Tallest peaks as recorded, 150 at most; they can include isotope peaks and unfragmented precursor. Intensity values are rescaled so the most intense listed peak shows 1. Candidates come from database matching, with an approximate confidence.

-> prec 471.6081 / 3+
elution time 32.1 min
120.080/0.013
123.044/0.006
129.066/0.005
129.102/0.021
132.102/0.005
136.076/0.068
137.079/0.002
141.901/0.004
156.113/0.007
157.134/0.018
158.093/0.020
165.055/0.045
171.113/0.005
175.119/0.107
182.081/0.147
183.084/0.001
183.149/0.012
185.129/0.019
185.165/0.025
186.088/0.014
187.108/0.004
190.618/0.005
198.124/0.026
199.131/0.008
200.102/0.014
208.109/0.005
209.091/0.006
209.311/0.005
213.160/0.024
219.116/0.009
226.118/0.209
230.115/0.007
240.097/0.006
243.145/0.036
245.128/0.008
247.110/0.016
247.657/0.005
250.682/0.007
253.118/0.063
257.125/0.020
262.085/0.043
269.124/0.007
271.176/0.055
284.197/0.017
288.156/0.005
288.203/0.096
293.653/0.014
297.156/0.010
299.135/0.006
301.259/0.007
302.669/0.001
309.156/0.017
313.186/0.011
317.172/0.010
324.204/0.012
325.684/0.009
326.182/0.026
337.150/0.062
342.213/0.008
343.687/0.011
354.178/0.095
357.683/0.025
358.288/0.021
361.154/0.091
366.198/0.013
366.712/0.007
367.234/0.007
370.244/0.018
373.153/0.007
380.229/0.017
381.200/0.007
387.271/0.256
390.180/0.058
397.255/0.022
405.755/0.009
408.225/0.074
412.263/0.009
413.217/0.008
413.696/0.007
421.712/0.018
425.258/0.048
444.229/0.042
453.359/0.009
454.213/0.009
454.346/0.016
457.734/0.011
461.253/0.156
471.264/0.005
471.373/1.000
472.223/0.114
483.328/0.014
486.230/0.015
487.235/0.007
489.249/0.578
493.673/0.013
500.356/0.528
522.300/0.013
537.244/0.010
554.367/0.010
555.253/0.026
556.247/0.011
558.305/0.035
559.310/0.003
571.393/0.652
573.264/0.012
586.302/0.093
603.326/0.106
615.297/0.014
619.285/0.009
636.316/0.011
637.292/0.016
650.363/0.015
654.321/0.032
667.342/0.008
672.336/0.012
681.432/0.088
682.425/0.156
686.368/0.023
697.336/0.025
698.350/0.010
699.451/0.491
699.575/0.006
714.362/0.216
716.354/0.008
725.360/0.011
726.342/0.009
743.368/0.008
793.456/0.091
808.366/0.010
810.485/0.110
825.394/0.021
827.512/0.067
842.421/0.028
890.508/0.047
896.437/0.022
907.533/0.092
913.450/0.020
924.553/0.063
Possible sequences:
1) KNM[Oxidation]VPQQALVIR (confidence 99%)
Calculated monoisotopic mass: 1411.7970 Da; Error: +3.9 ppm; Matched intensity: 65%; Backbone bonds with an ion: 10 of 11; Measured neutral mass: 1411.802 Da
Labelled peaks: 175.119: y1; 288.203: y2; 387.271: y3; 500.356: y4; 250.682: y4^2+; 571.393: y5; 699.451: y6; 827.512: y7; 924.553: y8; 243.145: b2; 390.180: b3; 489.249: b4; 245.128: b4^2+; 586.302: b5; 293.653: b5^2+; 714.362: b6; 357.683: b6^2+; 842.421: b7; 421.712: b7^2+; 913.450: b8; 158.093: y1-NH3; 271.176: y2-NH3; 370.244: y3-NH3; 483.328: y4-NH3; 554.367: y5-NH3; 682.425: y6-NH3; 810.485: y7-NH3; 907.533: y8-NH3; 226.118: b2-NH3; 326.182: b3-CH4SO; 373.153: b3-NH3; 522.300: b5-CH4SO; 650.363: b6-CH4SO; 697.336: b6-NH3; 825.394: b7-NH3; 896.437: b8-NH3; 461.253: a4; 558.305: a5; 686.368: a6; 157.134: internal AL-CO; 185.129: internal AL; 185.165: internal LV-CO; 200.102: internal QA; 213.160: internal LV; 219.116: internal M[Oxidation]V-CO; 247.110: internal M[Oxidation]V; 257.125: internal QQ; 262.085: internal NM[Oxidation]; 284.197: internal ALV; 313.186: internal QAL; 354.178: internal PQQ; 361.154: internal NM[Oxidation]V; 472.223: internal M[Oxidation]VPQ; 559.310: a5 isotope

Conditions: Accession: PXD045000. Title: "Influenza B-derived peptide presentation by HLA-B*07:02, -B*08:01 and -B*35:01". The analysed material came from Homo sapiens. Sample details: strain: C1R.B*35:01; material: B-lymphoblastoid cells; genotype: transfected with HLA-B*35:01; treatment: uninfected; extract: HLA class I peptides immunopurified with W6/32 antibody; fraction: pool 7. The experiment did not involve protease digestion of the sample. The instrument was Q Exactive.